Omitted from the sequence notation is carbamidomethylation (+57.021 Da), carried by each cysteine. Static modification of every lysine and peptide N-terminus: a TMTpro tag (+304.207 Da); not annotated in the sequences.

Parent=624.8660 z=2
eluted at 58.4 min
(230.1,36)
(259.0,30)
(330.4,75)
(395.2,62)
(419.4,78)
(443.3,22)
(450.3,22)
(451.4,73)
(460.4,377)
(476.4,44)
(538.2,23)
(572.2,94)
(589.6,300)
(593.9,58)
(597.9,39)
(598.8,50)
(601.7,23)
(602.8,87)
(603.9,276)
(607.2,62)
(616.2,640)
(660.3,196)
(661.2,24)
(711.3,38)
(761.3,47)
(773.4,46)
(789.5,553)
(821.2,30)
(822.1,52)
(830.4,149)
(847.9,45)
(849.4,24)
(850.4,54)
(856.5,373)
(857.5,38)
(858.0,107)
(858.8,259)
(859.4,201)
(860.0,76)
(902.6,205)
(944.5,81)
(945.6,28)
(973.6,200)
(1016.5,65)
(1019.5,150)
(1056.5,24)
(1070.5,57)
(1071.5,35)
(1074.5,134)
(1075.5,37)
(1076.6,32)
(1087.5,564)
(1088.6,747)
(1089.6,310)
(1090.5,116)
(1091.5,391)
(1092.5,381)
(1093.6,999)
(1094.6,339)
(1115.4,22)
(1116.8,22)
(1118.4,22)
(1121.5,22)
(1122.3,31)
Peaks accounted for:
- b1+, 419.4
- y4-NH3+, 443.3
- y4+, 460.4
- b2+, 476.4
- b3-NH3+ or y5-NH3+, 572.2
- y5+ or b3+, 589.6
- parent-H2O++, 616.2
- y6+ or b4+, 660.3
- y7+, 773.4
- b5+, 789.5
- y8+, 830.4
- b6+, 902.6
- b7+, 973.6
- b8-H2O+, 1056.5
- b8+, 1074.5
- b8+ iso1, 1075.5
ID: NGIAELATR, probability 99%
Chemical formula: C47[13C]7H94N14[15N]2O17
Calculated mass: 1247.7158 Da
Order taken from the database: I3-E5

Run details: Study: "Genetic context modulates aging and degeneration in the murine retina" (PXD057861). The sample analysed here came from Mus musculus. Sample conditions: material: retina; mixed conditions: nine mouse strains at 4, 12 and 18 months, both sexes, plus pooled carrier channel. Proteins were cut into peptides with trypsin. Instrument: Orbitrap Eclipse, CID. Expect fragment mass errors of up to 0.5 m/z.